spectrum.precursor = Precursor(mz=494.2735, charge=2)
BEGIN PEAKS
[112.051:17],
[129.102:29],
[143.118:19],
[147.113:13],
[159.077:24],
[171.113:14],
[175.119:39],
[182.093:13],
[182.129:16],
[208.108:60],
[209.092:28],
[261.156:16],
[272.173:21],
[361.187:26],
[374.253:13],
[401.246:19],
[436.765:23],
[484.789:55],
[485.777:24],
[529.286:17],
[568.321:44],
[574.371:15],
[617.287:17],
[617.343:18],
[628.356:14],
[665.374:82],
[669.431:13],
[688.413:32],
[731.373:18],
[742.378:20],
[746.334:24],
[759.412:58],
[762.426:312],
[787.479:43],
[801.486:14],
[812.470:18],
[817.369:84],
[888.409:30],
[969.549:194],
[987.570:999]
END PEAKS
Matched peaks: [(175.119, "y1 +R"), (568.321, "y5"), (665.374, "y6 +P"), (762.426, "y7 +P"), (208.108, "b2-H2O"), (209.092, "b2-NH3")]
Top hit: QPPPPQPAR
P(correct): 99%
Modifications: none
Theoretical neutral mass: 986.5298 Da
Explained intensity: 22%
Cleavages seen: 4 of 8
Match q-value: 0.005
Organism: Homo sapiens
Measured neutral mass: 986.532 Da
Order not shown by the fragments: Q1-P2, P5-A8
Probably co-isolated: QAVNSIAKR, charge 2, m/z 493.79; its peaks: y3 374.253, y5 574.371, y6 688.413, y7 787.479

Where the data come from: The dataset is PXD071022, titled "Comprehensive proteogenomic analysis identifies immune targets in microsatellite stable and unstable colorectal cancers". Sample from Homo sapiens. The samples were not digested with a protease. The peptides were measured on Orbitrap Ascend.